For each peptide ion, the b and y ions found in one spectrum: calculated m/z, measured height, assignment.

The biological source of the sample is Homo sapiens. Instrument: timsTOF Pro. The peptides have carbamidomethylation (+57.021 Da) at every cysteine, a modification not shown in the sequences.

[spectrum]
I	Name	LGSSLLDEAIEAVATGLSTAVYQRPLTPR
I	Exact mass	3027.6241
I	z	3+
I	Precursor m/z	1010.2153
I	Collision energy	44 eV
m/z I Annotation
458.261 96 b_5
486.303 6 y_4
571.345 100 b_6
583.356 54 y_5
686.372 89 b_7
815.415 27 b_8
830.462 44 y_15++
865.981 57 y_16++
886.452 38 b_9
915.515 64 y_17++
951.034 66 y_18++
999.536 13 b_10
1015.555 45 y_19++
1030.579 38 y_8
1072.097 49 y_20++
1107.616 44 y_21++
1229.651 45 y_23++
1286.193 36 y_24++
1298.684 45 b_13

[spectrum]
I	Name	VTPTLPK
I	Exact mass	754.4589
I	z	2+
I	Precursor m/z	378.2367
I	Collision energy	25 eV
m/z I Annotation
244.166 31 y_2
357.250 68 y_3
458.297 48 y_4
555.350 100 y_5
656.398 34 y_6

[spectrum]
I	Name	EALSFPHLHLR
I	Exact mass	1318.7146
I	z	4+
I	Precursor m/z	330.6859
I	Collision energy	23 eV
m/z I Annotation
213.135 88 y_3++
288.203 47 y_2
386.732 100 y_6++
425.262 94 y_3
538.346 97 y_4
675.405 45 y_5
772.458 66 y_6

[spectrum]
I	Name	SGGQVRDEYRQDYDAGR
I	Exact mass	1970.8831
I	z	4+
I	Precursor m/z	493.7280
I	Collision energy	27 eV
m/z I Annotation
303.178 100 y_3
490.731 50 y_8++
572.263 68 y_9++
581.268 80 y_5
636.784 81 y_10++
694.297 86 y_11++
696.295 46 y_6
696.319 50 b_12++
824.353 53 y_7

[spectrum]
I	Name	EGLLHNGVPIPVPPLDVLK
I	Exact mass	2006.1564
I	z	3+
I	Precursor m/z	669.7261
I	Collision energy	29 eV
m/z I Annotation
391.245 60 y_7++
459.246 100 b_9++
489.305 98 y_9++
684.429 66 y_6
721.363 98 b_7
820.431 88 b_8
977.603 17 y_9
1226.689 96 b_12